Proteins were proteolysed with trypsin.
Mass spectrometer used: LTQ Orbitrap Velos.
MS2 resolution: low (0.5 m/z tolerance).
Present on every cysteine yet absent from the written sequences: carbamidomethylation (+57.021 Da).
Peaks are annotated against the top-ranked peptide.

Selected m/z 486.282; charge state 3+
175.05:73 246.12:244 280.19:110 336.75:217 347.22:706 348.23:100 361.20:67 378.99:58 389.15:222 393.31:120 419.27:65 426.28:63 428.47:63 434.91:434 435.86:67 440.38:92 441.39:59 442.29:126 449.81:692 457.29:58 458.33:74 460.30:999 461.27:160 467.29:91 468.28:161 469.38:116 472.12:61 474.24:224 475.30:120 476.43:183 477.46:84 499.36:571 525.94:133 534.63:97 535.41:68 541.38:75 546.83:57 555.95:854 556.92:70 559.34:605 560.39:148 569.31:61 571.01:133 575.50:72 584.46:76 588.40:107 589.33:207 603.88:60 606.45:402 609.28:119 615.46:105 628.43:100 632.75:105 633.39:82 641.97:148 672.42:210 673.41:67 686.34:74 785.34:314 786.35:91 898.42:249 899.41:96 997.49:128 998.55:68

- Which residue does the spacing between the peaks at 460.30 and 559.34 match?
  The peaks are 99.04 apart, matching valine (V) with residue mass 99.07.

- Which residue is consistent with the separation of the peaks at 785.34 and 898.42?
  Spacing 113.08 -> leucine or isoleucine (L/I), residue mass 113.08.

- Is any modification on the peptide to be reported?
  Nope.

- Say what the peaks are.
  246.12 is y(2) +AR, 347.22 is y(3) +T, 460.30 is y(4) +L, 559.34 is y(5) +V, 280.19 is y(5)(2+), 672.42 is y(6) +L, 336.75 is y(6)(2+), 434.91 is y(8)(2+) +PV, 584.46 is y(11)(2+) +VSL, 389.15 is b(4), 589.33 is b(6) +SL, 686.34 is b(7) +P, 785.34 is b(8) +V, 393.31 is b(8)(2+), 898.42 is b(9) +L, 449.81 is b(9)(2+), 997.49 is b(10) +V, 499.36 is b(10)(2+), 555.95 is b(11)(2+) +L, 606.45 is b(12)(2+) +T, 442.29 is y(4)-H2O, 541.38 is y(5)-H2O, 525.94 is y(10)-H2O(2+), 575.50 is y(11)-H2O(2+), 546.83 is b(11)-H2O(2+), 361.20 is a(4), 641.97 is b(13)(2+) or y(12)(2+), 461.27 is y(4) isotope, 560.39 is y(5) isotope, 673.41 is y(6) isotope, 786.35 is b(8) isotope, 899.41 is b(9) isotope, 998.55 is b(10) isotope

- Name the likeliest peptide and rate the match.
  SSDVSLPVLVLTAR - very strong, 99%

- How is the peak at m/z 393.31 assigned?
  The peak at m/z 393.31 is b(8)(2+): the first 8 residues (SSDVSLPV), charge 2+.

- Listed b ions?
  b4, b6, b7, b8, b9, b10, b11 and b12.